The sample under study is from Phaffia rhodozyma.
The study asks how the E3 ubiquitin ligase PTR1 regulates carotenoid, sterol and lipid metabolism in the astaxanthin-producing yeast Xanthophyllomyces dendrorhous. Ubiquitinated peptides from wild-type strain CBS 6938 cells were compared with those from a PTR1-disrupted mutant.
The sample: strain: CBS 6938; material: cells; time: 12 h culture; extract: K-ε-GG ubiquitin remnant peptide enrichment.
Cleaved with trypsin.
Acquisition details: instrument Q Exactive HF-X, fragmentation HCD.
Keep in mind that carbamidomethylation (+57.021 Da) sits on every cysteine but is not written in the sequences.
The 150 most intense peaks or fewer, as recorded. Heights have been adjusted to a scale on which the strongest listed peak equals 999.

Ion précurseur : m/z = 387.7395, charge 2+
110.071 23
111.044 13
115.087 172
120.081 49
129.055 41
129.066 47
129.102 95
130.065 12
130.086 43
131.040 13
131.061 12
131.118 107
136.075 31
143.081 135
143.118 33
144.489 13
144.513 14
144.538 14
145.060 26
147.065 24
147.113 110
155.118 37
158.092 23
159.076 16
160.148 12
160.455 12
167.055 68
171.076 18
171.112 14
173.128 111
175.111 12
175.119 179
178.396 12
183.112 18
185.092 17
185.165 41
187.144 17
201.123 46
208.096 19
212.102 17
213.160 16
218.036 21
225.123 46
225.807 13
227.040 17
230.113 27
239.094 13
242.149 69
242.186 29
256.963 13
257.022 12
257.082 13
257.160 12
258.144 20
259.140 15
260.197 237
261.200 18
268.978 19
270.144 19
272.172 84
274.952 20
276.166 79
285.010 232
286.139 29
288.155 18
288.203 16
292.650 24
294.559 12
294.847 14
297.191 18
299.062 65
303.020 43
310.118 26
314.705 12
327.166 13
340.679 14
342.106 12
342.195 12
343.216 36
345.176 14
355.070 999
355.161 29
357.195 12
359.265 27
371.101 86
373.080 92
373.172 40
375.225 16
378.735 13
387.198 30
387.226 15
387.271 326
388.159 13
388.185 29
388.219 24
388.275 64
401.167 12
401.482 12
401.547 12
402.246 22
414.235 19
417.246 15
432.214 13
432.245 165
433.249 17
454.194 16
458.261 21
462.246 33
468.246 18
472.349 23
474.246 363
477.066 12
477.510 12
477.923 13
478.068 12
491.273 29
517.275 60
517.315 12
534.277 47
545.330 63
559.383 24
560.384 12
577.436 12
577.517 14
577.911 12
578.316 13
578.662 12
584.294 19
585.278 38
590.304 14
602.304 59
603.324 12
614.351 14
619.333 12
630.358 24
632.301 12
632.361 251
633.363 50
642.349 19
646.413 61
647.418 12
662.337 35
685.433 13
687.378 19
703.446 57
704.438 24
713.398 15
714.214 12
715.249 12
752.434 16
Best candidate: AGSSLVLK
Estimated probability: 90%
Molecular formula: C34H63N9O11 | Theoretical neutral mass: 773.4647 Da | Precursor error: -0.3 ppm | Cleavages seen: 6 of 7 | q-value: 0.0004 | Source protein: Glucose-6-phosphate isomerase (A0A0F7SSV6) | Neutral mass: 773.464 Da
What each peak is:
b2: 129.066
y1-18: 129.102
y1-17: 130.086
y1: 147.113
y2-18: 242.186
y2: 260.197
y2 iso1: 261.200
y6-18^2: 314.705
y7-18^2: 343.216
y3: 359.265
prec-18^2: 378.735
y4: 472.349
y5: 559.383
y5 iso1: 560.384
y6: 646.413
y6 iso1: 647.418